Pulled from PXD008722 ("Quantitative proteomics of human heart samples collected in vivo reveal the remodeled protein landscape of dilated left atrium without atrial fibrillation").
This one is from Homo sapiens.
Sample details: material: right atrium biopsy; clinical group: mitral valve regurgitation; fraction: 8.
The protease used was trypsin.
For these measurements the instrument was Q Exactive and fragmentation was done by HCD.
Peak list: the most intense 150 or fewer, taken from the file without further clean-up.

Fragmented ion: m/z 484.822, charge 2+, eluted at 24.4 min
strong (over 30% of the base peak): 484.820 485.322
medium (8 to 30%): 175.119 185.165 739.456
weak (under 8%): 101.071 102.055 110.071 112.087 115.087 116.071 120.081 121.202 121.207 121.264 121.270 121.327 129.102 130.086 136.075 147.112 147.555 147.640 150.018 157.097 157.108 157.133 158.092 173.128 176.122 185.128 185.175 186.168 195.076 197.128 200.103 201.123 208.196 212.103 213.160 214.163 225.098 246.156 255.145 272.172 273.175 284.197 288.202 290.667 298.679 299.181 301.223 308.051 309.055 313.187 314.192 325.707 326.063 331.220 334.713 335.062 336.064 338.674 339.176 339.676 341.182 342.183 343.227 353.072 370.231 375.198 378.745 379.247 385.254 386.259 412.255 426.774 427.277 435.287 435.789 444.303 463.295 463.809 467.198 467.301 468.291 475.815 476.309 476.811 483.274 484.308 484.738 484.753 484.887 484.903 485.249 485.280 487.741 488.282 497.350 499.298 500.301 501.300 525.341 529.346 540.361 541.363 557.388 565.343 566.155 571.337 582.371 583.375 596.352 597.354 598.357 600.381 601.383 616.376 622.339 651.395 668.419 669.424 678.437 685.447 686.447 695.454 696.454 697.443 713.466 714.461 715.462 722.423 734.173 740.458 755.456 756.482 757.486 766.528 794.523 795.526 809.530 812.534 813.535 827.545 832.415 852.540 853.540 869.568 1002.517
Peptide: VLAQLLRR
Confidence: secure, 99%
Mods: none
Elemental formula: C43H81N15O10
Matched intensity: 66%
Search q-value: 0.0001
Protein: Complement component C1q receptor (CD93, Q9NPY3)
Precursor neutral mass: 967.629 Da
Residues whose order the peaks leave open: none
Peak assignments: 175.119 y1, 331.220 y2, 444.303 y3, 557.388 y4, 685.447 y5, 343.227 y5++, 756.482 y6, 378.745 y6++, 869.568 y7, 435.287 y7++, 213.160 b2, 284.197 b3, 412.255 b4, 525.341 b5, 794.523 b7, 157.108 y1-H2O, 158.092 y1-NH3, 427.277 y3-NH3, 540.361 y4-NH3, 668.419 y5-NH3, 334.713 y5-NH3++, 739.456 y6-NH3, 370.231 y6-NH3++, 852.540 y7-NH3, 426.774 y7-NH3++, 185.165 a2, 766.528 a7, 475.815 precursor-H2O++, 476.309 precursor-NH3++, 484.820 precursor++, 157.133 internal-LA-CO, 185.128 internal-LA, 200.103 internal-AQ, 313.187 internal-LAQ, 101.071 imm Q, 112.087 imm R-NH3, 176.122 y1 13C, 186.168 a2 13C, 214.163 b2 13C, 379.247 y6++ 13C, 435.789 y7++ 13C, 476.811 precursor-NH3++ 13C, 541.363 y4-NH3 13C, 669.424 y5-NH3 13C, 686.447 y5 13C, 740.458 y6-NH3 13C, 757.486 y6 13C, 795.526 b7 13C, 853.540 y7-NH3 13C